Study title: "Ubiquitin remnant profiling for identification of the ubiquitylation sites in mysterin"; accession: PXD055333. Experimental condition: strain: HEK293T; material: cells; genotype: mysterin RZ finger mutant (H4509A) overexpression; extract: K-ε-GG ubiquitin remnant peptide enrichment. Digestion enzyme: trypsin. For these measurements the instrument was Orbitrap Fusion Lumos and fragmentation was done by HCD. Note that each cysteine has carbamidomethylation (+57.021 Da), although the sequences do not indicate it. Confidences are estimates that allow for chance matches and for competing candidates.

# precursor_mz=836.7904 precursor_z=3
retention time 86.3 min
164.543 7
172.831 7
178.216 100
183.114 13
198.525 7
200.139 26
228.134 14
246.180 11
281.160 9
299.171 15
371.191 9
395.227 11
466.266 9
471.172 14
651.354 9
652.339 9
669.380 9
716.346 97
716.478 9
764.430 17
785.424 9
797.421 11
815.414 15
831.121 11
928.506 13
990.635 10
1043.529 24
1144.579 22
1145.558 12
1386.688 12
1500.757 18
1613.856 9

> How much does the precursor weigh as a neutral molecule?
First m/z − 1.00728, then × 3: 2507.349 Da.

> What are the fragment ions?
246.180 [y2]; 716.346 [y6]; 815.414 [y7]; 928.506 [y8]; 1043.529 [y9]; 1144.579 [y10]; 1500.757 [y12]; 1613.856 [y13]; 228.134 [b2]; 299.171 [b3]; 281.160 [b3-H2O]; 395.227 [b4-NH3]; 466.266 [b5-NH3]; 651.354 [b7-H2O]; 652.339 [b7-NH3]; 764.430 [b8-H2O]; 200.139 [a2]; 831.121 [precursor-NH3^3+]; 371.191 [internal ALAD]; 471.172 [internal PEED]

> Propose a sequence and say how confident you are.
QVALADAILINK(gg)TDLVPEEDVK
Reliability: confident, 99%